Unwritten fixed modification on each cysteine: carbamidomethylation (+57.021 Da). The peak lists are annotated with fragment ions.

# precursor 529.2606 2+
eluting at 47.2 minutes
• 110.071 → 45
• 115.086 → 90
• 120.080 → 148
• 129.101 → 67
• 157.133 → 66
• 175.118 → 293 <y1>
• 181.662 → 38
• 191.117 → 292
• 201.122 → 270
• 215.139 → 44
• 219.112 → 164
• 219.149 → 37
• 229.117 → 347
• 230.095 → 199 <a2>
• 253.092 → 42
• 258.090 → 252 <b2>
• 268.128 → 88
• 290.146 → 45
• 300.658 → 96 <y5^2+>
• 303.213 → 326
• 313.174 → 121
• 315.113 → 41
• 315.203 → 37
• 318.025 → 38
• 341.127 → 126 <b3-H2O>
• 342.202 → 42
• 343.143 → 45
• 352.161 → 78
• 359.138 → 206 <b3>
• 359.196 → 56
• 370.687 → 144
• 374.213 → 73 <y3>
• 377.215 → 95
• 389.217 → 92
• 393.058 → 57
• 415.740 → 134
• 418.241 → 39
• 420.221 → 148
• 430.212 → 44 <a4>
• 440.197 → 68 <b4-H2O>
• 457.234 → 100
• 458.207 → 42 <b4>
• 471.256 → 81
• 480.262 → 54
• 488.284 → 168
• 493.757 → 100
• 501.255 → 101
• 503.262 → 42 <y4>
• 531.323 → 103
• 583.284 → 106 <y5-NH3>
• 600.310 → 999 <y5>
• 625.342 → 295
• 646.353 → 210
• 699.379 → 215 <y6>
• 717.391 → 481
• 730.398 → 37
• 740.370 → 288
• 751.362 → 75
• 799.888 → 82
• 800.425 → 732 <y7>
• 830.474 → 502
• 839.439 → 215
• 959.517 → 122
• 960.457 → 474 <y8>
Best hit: PCTVPEQAR
Assignment confidence: 99%
Intensity explained: 39% | Backbone bonds with an ion: 7 of 8 | Organism: Mycobacterium tuberculosis | Neutral mass: 1056.507 Da | Residues the ladder does not order: Q7-A8

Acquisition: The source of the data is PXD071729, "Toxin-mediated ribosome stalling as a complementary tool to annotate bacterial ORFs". Material from Mycobacterium tuberculosis H37Rv was analysed. Enzymatic digestion was performed using trypsin. Acquired on Orbitrap Eclipse.